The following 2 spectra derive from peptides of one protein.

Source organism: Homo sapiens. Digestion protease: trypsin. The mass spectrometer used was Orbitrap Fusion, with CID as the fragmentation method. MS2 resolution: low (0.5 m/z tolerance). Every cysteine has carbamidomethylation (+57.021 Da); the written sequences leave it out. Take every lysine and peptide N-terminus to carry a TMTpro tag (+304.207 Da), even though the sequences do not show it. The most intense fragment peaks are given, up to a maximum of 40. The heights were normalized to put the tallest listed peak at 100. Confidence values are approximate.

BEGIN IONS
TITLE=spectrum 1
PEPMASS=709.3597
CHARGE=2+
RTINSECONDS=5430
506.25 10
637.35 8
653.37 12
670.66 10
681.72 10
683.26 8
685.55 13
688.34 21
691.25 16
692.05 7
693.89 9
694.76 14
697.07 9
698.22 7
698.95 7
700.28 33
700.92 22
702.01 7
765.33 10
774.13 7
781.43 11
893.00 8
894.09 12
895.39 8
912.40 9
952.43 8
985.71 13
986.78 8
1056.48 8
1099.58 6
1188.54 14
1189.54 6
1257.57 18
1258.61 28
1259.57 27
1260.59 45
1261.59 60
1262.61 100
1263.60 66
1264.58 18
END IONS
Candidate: GGSFGAGGGFGSR
Confidence: high
Close rivals: -
Assigned peaks: b3 (506.25), y7 (637.35), b4 (653.37), y8-NH3 (691.25), prec-H2O++ (700.28), y9 (765.33), b6 (781.43), y10 (912.40), b9 (952.43), y12 (1056.48), b10 (1099.58)

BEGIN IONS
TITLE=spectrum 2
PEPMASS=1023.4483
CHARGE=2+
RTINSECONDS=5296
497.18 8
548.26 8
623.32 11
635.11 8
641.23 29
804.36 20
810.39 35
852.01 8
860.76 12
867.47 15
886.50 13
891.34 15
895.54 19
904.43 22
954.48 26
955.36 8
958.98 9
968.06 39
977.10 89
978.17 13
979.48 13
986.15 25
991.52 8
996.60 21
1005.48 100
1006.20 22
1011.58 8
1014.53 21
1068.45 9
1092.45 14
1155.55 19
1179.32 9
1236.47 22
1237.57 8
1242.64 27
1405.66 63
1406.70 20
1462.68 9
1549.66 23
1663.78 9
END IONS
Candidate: GGGGGGYGSGGSSYGSGGGSYG
Confidence: high
Close rivals: -
Assigned peaks: y6 (497.18), y8-H2O (623.32), y8 (641.23), y9 (804.36), b7 (810.39), b8 (867.47), y10 (891.34), b9 (954.48), b9 13C (955.36), b10 (1011.58), prec-H2O++ (1014.53), b11 (1068.45), y13 (1092.45), b12 (1155.55), y14 (1179.32), y15 (1236.47), y15 13C (1237.57), b13 (1242.64), b14 (1405.66), b14 13C (1406.70), b15 (1462.68), b16 (1549.66), b18 (1663.78)

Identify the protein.
Keratin, type II cytoskeletal 1 (KRT1, P04264).

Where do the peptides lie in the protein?
GGSFGAGGGFGSR (53-65), GGGGGGYGSGGSSYGSGGGSYG (519-540).

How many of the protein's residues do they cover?
5% of the protein: 35 of 644 residues.